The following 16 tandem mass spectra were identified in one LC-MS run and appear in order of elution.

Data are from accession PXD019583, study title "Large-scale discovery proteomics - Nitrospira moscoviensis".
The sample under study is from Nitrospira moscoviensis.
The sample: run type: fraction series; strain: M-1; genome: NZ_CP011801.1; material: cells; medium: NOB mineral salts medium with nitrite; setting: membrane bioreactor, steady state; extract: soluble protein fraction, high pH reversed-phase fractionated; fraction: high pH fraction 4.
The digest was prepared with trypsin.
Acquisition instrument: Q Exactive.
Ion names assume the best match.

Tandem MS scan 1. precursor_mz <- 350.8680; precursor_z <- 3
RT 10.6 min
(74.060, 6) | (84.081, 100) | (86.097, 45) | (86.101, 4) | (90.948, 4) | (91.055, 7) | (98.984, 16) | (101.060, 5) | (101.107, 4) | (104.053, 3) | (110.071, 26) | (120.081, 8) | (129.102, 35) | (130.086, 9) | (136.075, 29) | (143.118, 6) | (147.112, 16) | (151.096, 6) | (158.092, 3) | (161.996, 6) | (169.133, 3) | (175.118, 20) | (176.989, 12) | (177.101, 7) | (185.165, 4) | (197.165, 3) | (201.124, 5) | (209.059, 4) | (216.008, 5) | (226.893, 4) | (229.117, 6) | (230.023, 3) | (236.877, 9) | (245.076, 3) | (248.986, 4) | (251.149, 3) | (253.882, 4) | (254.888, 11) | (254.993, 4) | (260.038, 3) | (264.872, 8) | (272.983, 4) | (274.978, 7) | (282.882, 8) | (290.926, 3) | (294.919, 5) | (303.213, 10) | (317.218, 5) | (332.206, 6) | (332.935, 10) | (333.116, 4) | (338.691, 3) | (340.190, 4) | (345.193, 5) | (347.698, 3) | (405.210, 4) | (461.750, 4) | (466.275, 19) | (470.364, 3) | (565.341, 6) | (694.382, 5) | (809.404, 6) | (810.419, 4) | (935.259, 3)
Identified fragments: 175.12 y1 +R, 303.21 y2 +K, 466.28 y3 +Y, 565.34 y4 +V, 694.38 y5 +E, 347.70 y5 2+, 809.40 y6 +D, 405.21 y6 2+, 461.75 y7 2+ +L, 158.09 y1-NH3, 338.69 y5-H2O 2+, 340.19 b3-NH3, 101.11 a1, 345.19 prec-NH3 3+, 84.08 imm. K-NH3, 86.10 imm. L/I, 136.08 imm. Y
Rank 1: KLDEVYKR
Posterior probability: 0.99
Alternative assignments: -

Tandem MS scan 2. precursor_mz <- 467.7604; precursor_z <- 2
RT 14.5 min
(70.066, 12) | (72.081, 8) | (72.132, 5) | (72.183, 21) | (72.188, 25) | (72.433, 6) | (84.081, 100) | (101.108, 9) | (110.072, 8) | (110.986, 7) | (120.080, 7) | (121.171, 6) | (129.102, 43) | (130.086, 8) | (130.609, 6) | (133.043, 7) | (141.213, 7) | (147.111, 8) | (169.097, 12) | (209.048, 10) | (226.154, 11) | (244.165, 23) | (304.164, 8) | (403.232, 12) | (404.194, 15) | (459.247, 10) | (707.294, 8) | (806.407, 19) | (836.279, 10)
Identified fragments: 147.11 y1 +K, 244.17 y2 +P, 404.19 y3 +C(+57.02), 806.41 y7, 129.10 y1-H2O, 130.09 y1-NH3, 226.15 y2-H2O, 169.10 b2-NH3, 101.11 a1, 459.25 prec-NH3 2+, 304.16 GVF internal, 403.23 GVFV internal, 70.07 imm. P, 72.08 imm. V, 84.08 imm. K-NH3, 120.08 imm. F, 133.04 imm. C(cam)
Rank 1: KGVFVC(+57.02)PK
Posterior probability: 0.99
Alternative assignments: -

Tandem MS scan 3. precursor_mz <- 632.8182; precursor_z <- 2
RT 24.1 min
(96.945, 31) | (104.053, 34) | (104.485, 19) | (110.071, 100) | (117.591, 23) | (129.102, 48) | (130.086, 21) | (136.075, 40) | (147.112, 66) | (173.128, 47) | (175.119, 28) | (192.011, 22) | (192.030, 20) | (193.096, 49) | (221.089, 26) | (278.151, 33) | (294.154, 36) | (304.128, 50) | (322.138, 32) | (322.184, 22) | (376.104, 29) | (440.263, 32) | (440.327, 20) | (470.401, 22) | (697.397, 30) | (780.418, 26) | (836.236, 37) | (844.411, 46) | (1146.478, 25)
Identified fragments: 147.11 y1 +K, 440.26 y4 +GHV, 697.40 y7 +ASV, 221.09 b2 +GY, 322.14 b3 +T, 129.10 y1-H2O, 130.09 y1-NH3, 304.13 b3-H2O, 193.10 a2, 294.15 VGH internal, 104.05 imm. M, 110.07 imm. H, 136.08 imm. Y
Rank 1: GYTVM(+15.99)ASVGHVK
Posterior probability: 0.90
Alternative assignments: -

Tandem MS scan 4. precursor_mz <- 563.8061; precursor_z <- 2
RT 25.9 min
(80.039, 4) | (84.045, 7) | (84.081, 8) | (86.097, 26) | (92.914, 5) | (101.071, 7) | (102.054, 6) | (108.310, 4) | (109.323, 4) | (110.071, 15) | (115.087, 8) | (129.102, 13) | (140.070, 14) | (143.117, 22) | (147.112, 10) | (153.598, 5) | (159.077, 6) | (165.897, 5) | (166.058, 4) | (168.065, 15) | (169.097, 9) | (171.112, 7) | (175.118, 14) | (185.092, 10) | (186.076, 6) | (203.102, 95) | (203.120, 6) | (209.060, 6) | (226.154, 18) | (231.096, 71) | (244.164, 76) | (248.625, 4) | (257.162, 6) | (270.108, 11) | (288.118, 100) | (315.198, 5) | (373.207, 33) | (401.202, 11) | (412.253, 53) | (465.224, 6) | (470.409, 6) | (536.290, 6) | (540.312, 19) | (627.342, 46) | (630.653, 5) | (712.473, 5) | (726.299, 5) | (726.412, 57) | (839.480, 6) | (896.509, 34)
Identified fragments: 147.11 y1 +K, 244.16 y2 +P, 315.20 y3 +A, 412.25 y4 +P, 540.31 y6 +GA, 627.34 y7 +S, 726.41 y8 +V, 896.51 y10 +GI, 231.10 b2 +TE, 288.12 b3 +G, 401.20 b4 +I, 129.10 y1-H2O, 226.15 y2-H2O, 270.11 b3-H2O, 203.10 a2, 373.21 a4, 143.12 GI-CO internal, 169.10 AP internal, 171.11 GI internal, 84.05 imm. E-H2O, 84.08 imm. K-NH3, 86.10 imm. L/I, 102.05 imm. E
Rank 1: TEGIVSGAPAPK
Posterior probability: 0.99
Alternative assignments: -

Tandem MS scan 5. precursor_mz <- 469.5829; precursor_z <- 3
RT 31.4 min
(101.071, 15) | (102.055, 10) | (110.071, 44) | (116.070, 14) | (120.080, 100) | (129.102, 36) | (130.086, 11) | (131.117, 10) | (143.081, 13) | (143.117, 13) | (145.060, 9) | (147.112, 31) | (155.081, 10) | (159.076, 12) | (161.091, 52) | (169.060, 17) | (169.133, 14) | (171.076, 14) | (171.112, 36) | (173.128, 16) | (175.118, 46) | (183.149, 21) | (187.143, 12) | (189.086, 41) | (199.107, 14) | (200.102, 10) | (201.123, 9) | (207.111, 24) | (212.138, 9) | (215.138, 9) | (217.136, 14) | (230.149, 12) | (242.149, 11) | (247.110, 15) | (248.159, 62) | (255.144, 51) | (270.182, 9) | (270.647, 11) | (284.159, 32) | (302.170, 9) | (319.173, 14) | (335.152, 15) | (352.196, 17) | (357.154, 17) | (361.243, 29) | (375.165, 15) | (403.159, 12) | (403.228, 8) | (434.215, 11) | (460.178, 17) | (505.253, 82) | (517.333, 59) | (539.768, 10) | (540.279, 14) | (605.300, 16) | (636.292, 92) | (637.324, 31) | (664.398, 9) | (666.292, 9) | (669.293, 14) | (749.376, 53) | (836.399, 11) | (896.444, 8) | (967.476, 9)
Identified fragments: 175.12 y1 +R, 403.23 y3 +LD, 270.65 y4 2+ +H, 319.17 y5 2+ +P, 199.11 b2 +TP, 539.77 y10-NH3 2+, 171.11 a2, 101.07 imm. Q, 110.07 imm. H
Rank 1: TPLQASATPHLDR
Posterior probability: 0.90
Alternative assignments: -

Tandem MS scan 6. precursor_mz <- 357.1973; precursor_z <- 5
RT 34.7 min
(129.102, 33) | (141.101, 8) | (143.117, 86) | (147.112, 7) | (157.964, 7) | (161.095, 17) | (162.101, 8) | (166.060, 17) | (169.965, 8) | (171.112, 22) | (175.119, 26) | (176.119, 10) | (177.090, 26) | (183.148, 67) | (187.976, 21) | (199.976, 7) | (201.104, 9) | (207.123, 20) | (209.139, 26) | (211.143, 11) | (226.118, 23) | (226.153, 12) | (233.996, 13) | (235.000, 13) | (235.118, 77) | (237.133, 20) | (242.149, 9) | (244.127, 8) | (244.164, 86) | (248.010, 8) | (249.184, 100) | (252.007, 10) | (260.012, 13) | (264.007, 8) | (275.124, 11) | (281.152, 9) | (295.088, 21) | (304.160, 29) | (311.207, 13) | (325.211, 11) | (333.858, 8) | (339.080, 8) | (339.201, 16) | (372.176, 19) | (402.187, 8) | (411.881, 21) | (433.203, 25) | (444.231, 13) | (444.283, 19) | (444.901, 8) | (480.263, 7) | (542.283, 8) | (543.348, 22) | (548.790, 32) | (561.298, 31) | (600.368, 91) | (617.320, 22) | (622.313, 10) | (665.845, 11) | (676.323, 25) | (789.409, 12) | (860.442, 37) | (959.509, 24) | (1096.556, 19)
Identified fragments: 175.12 y1 +R, 304.16 y2 +E, 433.20 y3 +E, 561.30 y4 +K, 281.15 y4 2+, 676.32 y5 +D, 789.41 y6 +L, 860.44 y7 +A, 959.51 y8 +V, 480.26 y8 2+, 548.79 y9 2+ +H, 617.32 y10 2+ +H, 411.88 y10 3+, 665.85 y11 2+ +P, 444.23 y11 3+, 242.15 b3 +AGI, 339.20 b4 +P, 311.21 a4, 372.18 PHH internal, 542.28 PHHVA internal
Rank 1: AGIPLPHHVALDKEER
Posterior probability: 0.99
Alternative assignments: -

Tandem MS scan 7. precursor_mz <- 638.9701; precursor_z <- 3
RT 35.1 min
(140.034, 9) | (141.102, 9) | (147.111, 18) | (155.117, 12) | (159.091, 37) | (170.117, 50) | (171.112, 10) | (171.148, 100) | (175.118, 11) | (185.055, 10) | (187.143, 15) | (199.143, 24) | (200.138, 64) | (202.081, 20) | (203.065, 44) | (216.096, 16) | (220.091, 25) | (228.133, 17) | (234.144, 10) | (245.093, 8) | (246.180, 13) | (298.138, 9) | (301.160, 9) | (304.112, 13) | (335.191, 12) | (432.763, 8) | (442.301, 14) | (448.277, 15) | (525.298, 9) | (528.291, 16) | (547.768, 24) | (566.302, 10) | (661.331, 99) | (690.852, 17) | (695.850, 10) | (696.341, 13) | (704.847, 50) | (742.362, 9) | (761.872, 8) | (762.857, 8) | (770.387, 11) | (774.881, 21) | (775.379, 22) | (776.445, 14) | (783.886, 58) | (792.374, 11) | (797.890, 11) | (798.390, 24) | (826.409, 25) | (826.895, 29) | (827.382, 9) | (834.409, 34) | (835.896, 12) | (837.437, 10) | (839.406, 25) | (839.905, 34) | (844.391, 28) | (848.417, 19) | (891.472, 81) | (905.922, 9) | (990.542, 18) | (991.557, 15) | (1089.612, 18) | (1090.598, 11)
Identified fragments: 220.09 y2 +NS, 844.39 y16 2+, 228.13 b2 +NI, 528.29 b5 +SGR, 661.33 b13 2+, 704.85 b14 2+ +S, 797.89 b15 2+ +W, 848.42 b16 2+ +T, 202.08 y2-H2O, 203.07 y2-NH3, 304.11 y3-NH3, 298.14 b3-NH3, 695.85 b14-H2O 2+, 696.34 b14-NH3 2+, 839.41 b16-H2O 2+, 839.91 b16-NH3 2+, 200.14 a2, 301.16 SGR internal, 159.09 imm. W
Rank 1: NISGRPPRPGSSDSWTNS
Posterior probability: 0.90
Alternative assignments: -

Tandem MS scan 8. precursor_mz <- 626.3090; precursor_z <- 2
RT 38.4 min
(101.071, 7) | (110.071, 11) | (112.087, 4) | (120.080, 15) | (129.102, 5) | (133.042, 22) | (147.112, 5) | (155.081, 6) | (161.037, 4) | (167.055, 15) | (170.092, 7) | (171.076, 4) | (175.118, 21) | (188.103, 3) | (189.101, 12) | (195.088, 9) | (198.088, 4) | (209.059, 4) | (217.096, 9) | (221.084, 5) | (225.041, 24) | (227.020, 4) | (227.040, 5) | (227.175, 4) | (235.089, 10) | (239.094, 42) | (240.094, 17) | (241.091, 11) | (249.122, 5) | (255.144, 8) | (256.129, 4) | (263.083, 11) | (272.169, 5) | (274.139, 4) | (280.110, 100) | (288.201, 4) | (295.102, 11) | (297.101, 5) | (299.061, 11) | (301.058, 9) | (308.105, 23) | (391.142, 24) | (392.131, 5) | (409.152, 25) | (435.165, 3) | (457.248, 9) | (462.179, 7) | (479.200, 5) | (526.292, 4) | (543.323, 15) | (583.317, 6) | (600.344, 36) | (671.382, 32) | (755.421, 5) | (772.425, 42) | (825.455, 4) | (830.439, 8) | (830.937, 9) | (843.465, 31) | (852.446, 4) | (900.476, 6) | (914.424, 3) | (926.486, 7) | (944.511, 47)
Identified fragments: 175.12 y1 +R, 288.20 y2 +L, 543.32 y5 +PGT, 600.34 y6 +G, 671.38 y7 +A, 772.43 y8 +T, 843.47 y9 +A, 944.51 y10 +T, 308.11 b2 +C(+57.02)F, 409.15 b3 +T, 526.29 y5-NH3, 583.32 y6-NH3, 825.46 y9-H2O, 391.14 b3-H2O, 462.18 b4-H2O, 133.04 a1, 280.11 a2, 155.08 GP internal, 249.12 FT internal, 256.13 PGT internal, 274.14 TAT internal, 112.09 imm. R-NH3, 120.08 imm. F
Rank 1: C(+57.02)FTATAGPGTLR
Posterior probability: 0.99
Alternative assignments: -

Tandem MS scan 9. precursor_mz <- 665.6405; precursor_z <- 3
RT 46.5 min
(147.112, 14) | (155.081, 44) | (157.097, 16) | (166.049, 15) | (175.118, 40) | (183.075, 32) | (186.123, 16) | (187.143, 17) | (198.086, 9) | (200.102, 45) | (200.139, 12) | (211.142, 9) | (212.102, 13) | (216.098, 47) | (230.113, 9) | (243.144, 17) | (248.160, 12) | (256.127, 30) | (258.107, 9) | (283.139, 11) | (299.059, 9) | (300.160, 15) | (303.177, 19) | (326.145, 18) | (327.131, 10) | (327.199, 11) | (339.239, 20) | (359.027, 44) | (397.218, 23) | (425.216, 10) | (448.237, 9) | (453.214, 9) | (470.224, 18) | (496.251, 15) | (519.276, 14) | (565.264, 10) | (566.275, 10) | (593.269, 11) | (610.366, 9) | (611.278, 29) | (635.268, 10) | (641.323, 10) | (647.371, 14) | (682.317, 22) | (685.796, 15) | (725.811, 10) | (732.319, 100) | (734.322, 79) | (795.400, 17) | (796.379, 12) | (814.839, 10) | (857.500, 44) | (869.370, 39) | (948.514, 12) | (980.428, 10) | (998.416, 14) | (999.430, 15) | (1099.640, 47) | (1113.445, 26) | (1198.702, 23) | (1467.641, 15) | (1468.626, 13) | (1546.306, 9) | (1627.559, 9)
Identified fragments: 175.12 y1 +R, 635.27 y4 +NWC(+57.02), 732.32 y5 +P, 869.37 y6 +H, 998.42 y7 +E, 1113.45 y8 +D, 685.80 y11 2+ +GTV, 1467.64 y12 +P, 734.32 y12 2+, 200.10 b2 +AQ, 725.81 y12-NH3 2+, 183.08 b2-NH3, 283.14 b3-H2O, 256.13 PGT internal, 470.22 PGTVD internal
Rank 1: AQTNLPGTVDEHPNWC(+57.02)R
Posterior probability: 0.99
Alternative assignments: -

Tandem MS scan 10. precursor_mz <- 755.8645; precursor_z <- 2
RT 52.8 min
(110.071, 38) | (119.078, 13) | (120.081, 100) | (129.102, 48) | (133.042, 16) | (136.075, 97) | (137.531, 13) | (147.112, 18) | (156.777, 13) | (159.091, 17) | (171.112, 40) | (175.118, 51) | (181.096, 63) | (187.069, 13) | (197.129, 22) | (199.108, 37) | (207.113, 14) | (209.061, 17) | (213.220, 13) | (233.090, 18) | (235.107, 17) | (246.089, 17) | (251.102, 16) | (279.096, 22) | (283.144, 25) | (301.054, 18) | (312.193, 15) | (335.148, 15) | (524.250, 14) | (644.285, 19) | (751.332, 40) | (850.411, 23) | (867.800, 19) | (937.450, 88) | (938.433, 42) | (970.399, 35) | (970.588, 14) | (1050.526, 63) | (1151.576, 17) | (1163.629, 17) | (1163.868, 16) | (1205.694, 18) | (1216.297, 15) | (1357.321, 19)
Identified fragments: 175.12 y1 +R, 850.41 y7, 937.45 y8 +S, 1050.53 y9 +L, 1151.58 y10 +T, 235.11 a2, 312.19 PTL internal, 120.08 imm. F, 136.08 imm. Y
Rank 1: FDPTLSVNGQYNR
Posterior probability: 0.90
Alternative assignments: -

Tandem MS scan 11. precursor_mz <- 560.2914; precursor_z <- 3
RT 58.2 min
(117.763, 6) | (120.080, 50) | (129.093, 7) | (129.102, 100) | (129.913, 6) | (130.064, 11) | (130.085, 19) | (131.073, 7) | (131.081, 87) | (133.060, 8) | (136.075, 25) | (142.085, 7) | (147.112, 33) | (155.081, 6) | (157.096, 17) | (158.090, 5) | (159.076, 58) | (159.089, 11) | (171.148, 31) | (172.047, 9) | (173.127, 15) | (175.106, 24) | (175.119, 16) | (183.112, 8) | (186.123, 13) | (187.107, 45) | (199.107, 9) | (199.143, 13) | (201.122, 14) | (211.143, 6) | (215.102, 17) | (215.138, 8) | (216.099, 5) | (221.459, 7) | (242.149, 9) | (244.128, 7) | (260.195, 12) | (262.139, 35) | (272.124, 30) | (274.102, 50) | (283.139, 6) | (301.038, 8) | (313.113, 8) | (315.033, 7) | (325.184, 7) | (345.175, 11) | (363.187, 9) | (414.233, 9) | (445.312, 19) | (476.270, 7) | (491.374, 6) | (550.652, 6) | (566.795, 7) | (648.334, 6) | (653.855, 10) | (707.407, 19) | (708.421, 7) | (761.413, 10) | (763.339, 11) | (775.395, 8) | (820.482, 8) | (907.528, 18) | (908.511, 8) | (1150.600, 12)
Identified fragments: 147.11 y1 +K, 260.20 y2 +L, 445.31 y4 +GK, 707.41 y6 +FD, 820.48 y7 +L, 907.53 y8 +S, 1150.60 y10 +DQ, 653.86 y12 2+ +GV, 159.08 b2 +SA, 274.10 b3 +D, 129.10 y1-H2O, 130.09 y1-NH3, 566.80 y10-H2O 2+, 131.08 a2, 272.12 DVG internal, 414.23 DGKL internal, 120.08 imm. F
Rank 1: SADVGVDQSLFDGKLK
Posterior probability: 0.99
Alternative assignments: -

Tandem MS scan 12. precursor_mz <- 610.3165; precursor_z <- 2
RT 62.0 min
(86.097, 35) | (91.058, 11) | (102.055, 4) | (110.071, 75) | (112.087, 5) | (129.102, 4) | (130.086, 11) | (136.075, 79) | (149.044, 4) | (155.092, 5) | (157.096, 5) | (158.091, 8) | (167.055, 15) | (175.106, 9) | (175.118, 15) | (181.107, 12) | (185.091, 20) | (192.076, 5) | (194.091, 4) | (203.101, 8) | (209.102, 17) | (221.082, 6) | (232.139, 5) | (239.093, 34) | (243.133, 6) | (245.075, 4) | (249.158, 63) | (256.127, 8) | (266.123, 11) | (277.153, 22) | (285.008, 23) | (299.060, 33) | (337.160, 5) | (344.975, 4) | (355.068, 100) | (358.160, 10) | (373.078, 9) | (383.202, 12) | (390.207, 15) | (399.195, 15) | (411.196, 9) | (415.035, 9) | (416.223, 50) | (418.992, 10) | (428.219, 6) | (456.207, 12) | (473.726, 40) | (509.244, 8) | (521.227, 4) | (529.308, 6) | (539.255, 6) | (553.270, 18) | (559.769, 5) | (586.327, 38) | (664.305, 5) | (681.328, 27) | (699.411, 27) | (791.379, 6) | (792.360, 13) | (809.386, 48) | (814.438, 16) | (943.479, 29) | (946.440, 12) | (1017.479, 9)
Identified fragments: 175.12 y1 +R, 416.22 y4 +PGS, 529.31 y5 +I, 586.33 y6 +G, 699.41 y7 +L, 814.44 y8 +D, 943.48 y9 +E, 277.15 b2 +YL, 521.23 b4 +ED, 158.09 y1-NH3, 399.20 y4-NH3, 249.16 a2, 358.16 LED internal, 86.10 imm. L/I, 102.06 imm. E, 112.09 imm. R-NH3, 136.08 imm. Y
Rank 1: YLEDLGIPGSR
Posterior probability: 0.99
Alternative assignments: -

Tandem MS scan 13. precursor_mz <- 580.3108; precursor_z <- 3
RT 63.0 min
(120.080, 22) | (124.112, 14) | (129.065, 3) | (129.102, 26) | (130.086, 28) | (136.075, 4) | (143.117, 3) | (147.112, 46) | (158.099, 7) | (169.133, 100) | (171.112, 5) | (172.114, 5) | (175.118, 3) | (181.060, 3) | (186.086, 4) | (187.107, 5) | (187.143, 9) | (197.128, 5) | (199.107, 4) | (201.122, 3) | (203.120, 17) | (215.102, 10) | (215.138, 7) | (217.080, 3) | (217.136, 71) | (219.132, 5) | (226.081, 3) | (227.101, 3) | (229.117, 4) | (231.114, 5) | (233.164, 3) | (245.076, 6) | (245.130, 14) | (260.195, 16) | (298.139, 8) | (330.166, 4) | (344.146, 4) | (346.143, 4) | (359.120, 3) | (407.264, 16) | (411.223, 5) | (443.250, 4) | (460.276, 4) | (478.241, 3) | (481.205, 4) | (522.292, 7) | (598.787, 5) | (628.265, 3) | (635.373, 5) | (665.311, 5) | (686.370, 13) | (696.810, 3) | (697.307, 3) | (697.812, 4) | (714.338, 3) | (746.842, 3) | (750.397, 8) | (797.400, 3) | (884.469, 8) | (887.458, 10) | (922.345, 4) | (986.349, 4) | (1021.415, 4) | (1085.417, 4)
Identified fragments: 147.11 y1 +K, 460.28 y4 +ALE, 686.37 y6 +PE, 884.47 y8 +PT, 215.14 b2 +LT, 443.25 b4 +LD, 129.10 y1-H2O, 130.09 y1-NH3, 197.13 b2-H2O, 187.14 a2
Rank 1: LTLDVGQQPTPEALEK
Posterior probability: 0.85
Alternative assignments: -
Probably co-isolated: IMVDENM(+15.99)HDIDFLK [z=3] - 245.13 b2, 260.20 y2, 407.26 y3, 522.29 y4, 635.37 y5, 750.40 y6, 887.46 y7

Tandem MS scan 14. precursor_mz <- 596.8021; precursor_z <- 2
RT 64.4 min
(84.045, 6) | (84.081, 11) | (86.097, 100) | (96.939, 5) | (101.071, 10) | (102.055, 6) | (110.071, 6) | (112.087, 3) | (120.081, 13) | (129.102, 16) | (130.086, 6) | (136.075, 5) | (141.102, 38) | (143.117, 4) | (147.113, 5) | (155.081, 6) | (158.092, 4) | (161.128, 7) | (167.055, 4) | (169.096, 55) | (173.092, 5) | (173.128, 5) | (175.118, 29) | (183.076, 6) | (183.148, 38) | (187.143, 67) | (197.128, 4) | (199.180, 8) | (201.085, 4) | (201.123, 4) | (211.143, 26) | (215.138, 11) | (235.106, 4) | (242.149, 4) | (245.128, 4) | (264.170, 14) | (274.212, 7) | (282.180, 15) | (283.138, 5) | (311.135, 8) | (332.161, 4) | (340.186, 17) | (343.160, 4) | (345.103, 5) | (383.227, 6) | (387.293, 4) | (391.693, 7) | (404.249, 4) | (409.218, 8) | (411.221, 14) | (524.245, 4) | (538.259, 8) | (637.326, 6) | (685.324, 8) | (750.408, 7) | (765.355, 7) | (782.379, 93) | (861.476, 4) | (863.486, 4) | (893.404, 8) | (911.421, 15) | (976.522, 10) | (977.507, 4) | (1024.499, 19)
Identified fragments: 175.12 y1 +R, 538.26 y4 +SFE, 685.32 y5 +F, 782.38 y6 +P, 391.69 y6 2+, 911.42 y7 +E, 1024.50 y8 +L, 169.10 b2 +AP, 282.18 b3 +L, 411.22 b4 +E, 158.09 y1-NH3, 765.36 y6-NH3, 893.40 y7-H2O, 264.17 b3-H2O, 637.33 b6-H2O, 141.10 a2, 383.23 a4, 183.15 PL-CO internal, 211.14 PL internal, 235.11 FS internal, 245.13 PF internal, 332.16 PFS internal, 340.19 PLE internal, 84.05 imm. E-H2O, 86.10 imm. L/I, 102.06 imm. E, 112.09 imm. R-NH3, 120.08 imm. F
Rank 1: APLEPFSFER
Posterior probability: 0.99
Alternative assignments: -

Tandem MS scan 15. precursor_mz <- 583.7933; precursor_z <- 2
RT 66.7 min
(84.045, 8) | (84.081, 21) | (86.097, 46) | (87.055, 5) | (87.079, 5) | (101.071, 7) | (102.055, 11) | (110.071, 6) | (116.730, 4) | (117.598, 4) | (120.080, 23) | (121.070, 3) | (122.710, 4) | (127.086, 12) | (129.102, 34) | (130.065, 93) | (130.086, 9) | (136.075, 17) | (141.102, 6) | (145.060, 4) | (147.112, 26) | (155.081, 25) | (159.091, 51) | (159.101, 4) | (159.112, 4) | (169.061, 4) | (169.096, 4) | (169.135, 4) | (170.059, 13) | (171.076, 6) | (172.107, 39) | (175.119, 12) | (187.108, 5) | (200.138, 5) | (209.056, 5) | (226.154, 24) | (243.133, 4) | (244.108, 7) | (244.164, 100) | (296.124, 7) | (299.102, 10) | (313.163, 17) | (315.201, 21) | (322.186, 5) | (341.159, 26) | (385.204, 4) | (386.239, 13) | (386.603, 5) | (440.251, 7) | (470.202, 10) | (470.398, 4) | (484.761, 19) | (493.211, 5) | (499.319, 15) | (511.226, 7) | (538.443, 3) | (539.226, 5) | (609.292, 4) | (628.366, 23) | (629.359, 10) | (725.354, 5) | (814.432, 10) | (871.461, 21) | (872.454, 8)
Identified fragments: 147.11 y1 +K, 244.16 y2 +P, 315.20 y3 +A, 386.24 y4 +A, 499.32 y5 +L, 628.37 y6 +E, 814.43 y7 +W, 871.46 y8 +G, 484.76 y9 2+ +P, 296.12 b3 +(-17.03)-QSP, 539.23 b5 +GW, 129.10 y1-H2O, 130.09 y1-NH3, 226.15 y2-H2O, 84.05 a1, 171.08 a2, 511.23 a5, 127.09 PG-CO internal, 141.10 AP-CO internal, 155.08 PG internal, 169.10 AP internal, 243.13 EL internal, 244.11 GW internal, 341.16 PGW internal, 385.20 ELAA internal, 470.20 PGWE internal, 84.08 imm. K-NH3, 86.10 imm. L/I, 101.07 imm. Q, 102.06 imm. E, 159.09 imm. W
Rank 1: (-17.03)-QSPGWELAAPK
Posterior probability: 0.99
Alternative assignments: -

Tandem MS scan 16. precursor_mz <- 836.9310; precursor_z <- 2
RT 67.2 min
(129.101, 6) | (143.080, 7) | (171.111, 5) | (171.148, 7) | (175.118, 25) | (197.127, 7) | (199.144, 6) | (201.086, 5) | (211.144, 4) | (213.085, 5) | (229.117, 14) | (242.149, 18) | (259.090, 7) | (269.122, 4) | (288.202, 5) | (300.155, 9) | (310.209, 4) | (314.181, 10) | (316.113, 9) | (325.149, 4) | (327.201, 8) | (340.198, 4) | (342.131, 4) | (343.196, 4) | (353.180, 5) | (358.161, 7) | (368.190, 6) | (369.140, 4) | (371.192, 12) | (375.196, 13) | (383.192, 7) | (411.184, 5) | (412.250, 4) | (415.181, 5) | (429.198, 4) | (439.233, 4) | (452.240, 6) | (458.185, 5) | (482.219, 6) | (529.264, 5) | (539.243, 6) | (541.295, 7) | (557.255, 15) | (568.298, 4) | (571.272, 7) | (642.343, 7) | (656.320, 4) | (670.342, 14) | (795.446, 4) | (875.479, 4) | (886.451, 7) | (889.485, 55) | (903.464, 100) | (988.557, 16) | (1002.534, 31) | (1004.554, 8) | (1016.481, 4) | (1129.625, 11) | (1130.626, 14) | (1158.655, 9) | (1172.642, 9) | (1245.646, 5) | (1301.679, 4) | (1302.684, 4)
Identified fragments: 175.12 y1 +R, 988.56 y8, 1302.68 y12, 242.15 b2 +LQ, 371.19 b3 +E, 557.26 b5 +EG, 353.18 b3-H2O, 482.22 b4-H2O, 539.24 b5-H2O, 343.20 a3, 529.26 a5
Rank 1: LQEEGGATVSRLQER
Posterior probability: 0.90
Alternative assignments: -